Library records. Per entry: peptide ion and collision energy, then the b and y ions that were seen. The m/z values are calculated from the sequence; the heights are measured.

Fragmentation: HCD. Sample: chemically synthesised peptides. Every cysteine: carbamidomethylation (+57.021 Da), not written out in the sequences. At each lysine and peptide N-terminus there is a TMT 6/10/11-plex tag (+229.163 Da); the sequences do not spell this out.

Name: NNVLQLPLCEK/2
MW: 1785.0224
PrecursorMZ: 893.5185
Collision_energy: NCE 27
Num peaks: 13
344.213 133 b1
376.276 266 y1
458.256 200 b2
505.318 67 y2
557.324 333 b3
665.349 133 y3
670.409 266 b4
798.467 466 b5
875.486 999 y5
911.551 599 b6
988.570 200 y6
1116.628 133 y7
1229.713 133 y8

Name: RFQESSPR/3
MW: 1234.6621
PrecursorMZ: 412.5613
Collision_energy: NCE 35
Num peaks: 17
136.589 20 y2 2+
175.119 500 y1
193.639 190 b1 2+
267.173 60 b2 2+
272.172 400 y2
331.203 60 b3 2+
359.204 320 y3
386.271 30 b1
395.724 290 b4 2+
439.240 310 b5 2+
446.236 979 y4
482.756 999 b6 2+
531.282 120 b7 2+
533.340 340 b2
575.278 420 y5
703.337 80 y6
850.405 80 y7

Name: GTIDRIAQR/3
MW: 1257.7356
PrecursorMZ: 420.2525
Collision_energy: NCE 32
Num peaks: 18
175.119 719 y1
187.611 10 y3 2+
287.192 90 b1
303.178 120 y2
322.204 999 y5 2+
374.215 759 y3
379.717 40 y6 2+
386.729 519 b5 2+
388.239 739 b2
436.259 40 y7 2+
443.271 120 b6 2+
478.790 340 b7 2+
486.783 90 y8 2+
487.299 809 y4
501.323 410 b3
542.819 480 b8 2+
616.350 849 b4
643.400 20 y5

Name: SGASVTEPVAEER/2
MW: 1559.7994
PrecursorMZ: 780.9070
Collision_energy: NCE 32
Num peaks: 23
175.119 569 y1
304.162 779 y2
317.202 240 b1
374.224 120 b2
433.204 40 y3
445.261 250 b3
504.241 60 y4
532.293 250 b4
631.361 300 b5
700.362 849 y6
732.409 230 b6
829.405 90 y7
861.452 999 b7
930.453 250 y8
958.504 40 b8
1029.521 110 y9
1057.573 160 b9
1116.553 180 y10
1128.610 110 b10
1187.590 60 y11
1244.612 200 y12
1257.652 260 b11
1386.695 170 b12

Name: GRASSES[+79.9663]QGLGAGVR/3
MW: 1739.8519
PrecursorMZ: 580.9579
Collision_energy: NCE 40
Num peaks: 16
175.119 999 y1
222.150 100 b2 2+
257.669 40 b3 2+
274.187 50 y2
287.192 110 b1
301.185 50 b4 2+
331.209 230 y3
344.701 80 b5 2+
402.246 130 y4
409.222 380 b6 2+
459.267 759 y5
572.352 190 y6
585.261 60 b9 2+
629.373 629 y7
757.432 220 y8
817.437 50 b6

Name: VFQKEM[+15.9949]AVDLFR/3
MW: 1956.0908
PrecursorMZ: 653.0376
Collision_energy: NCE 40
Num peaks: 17
175.119 629 y1
322.187 70 y2
329.239 370 b1
435.271 999 y3
476.307 160 b2
481.315 200 b4 2+
545.837 270 b5 2+
550.298 80 y4
604.366 150 b3
619.354 60 b6 2+
649.367 60 y5
654.873 40 b7 2+
720.404 180 y6
761.921 130 b9 2+
814.937 20 y11 2+
818.463 20 b10 2+
1090.666 20 b5

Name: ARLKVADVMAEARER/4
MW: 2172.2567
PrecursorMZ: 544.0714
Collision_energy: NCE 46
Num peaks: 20
175.119 999 y1
229.158 70 b2 2+
266.154 519 y4 2+
301.207 90 b1
304.162 130 y2
366.193 40 y6 2+
366.590 50 b6 3+
404.932 669 b7 3+
431.714 50 y7 2+
437.955 60 b8 3+
457.308 70 b2
481.248 200 y8 2+
531.300 110 y4
570.393 120 b3
606.895 639 b7 2+
656.429 150 b8 2+
721.950 90 b9 2+
731.379 50 y6
757.468 50 b10 2+
862.420 40 y7

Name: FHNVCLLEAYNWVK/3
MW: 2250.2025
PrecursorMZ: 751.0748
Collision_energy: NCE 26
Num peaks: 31
314.674 50 b3 2+
331.215 20 y3 2+
364.208 100 b4 2+
376.276 509 y1
388.237 20 y4 2+
444.223 400 b5 2+
469.768 10 y5 2+
475.344 639 y2
500.765 629 b6 2+
514.298 30 b2
557.307 390 b7 2+
621.829 939 b8 2+
628.340 40 b3
657.347 999 b9 2+
661.423 450 y3
727.409 130 b4
738.879 130 b10 2+
775.466 480 y4
795.900 330 b11 2+
887.440 60 b5
888.940 230 b12 2+
938.530 310 y5
1000.524 100 b6
1009.567 180 y6
1113.608 90 b7
1138.609 130 y7
1242.650 70 b8
1251.693 40 y8
1313.687 80 b9
1476.751 30 b10
1590.794 20 b11